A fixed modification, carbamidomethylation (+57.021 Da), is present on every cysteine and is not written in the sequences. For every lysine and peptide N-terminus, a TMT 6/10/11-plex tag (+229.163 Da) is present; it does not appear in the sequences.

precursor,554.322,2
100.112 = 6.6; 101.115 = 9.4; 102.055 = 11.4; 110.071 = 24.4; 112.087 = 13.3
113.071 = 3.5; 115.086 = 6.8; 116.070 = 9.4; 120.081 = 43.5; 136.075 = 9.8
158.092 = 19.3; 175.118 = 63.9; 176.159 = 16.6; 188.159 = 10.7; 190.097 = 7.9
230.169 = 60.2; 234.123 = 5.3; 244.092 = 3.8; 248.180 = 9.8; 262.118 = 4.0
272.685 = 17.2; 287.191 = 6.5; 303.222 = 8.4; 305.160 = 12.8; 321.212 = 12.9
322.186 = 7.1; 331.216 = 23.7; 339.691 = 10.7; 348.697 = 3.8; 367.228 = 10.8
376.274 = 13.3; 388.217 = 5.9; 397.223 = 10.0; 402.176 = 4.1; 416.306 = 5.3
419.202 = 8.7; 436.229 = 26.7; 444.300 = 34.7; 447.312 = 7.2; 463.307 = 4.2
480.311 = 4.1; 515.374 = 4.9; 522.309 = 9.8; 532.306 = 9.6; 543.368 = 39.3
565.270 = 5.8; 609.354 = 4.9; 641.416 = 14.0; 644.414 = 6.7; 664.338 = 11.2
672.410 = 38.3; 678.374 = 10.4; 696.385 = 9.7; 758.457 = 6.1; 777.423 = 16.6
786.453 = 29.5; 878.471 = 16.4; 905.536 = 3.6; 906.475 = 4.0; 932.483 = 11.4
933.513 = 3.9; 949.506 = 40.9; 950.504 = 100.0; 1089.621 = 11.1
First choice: TIVENFR - 0.99
Formula: C47[13C]4H83N12[15N]O14
Monoisotopic mass: 1106.6287 Da
Matched intensity: 52%
Bonds covered: 6 of 6
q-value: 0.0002
Protein's organism: Nematostella vectensis
Identified fragments:
102.055 → imm(E)
112.087 → imm(R-NH3)
120.081 → imm(F)
158.092 → y1-NH3
175.118 → y1
230.169 → cleaved tag
234.123 → int. NF-CO
244.092 → int. EN
262.118 → int. NF
303.222 → a1
305.160 → y2-NH3
322.186 → y2
331.216 → b1
416.306 → a2
419.202 → y3-NH3
436.229 → y3
444.300 → b2
515.374 → a3
543.368 → b3
565.270 → y4
644.414 → a4
664.338 → y5
672.410 → b4
758.457 → a5
777.423 → y6
786.453 → b5
933.513 → b6

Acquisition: In terms of species, the sample is from Nematostella vectensis. Sample details: material: decellularized mesoglea (extracellular matrix). Proteolytic enzyme: trypsin. Note that the instrument was Q Exactive.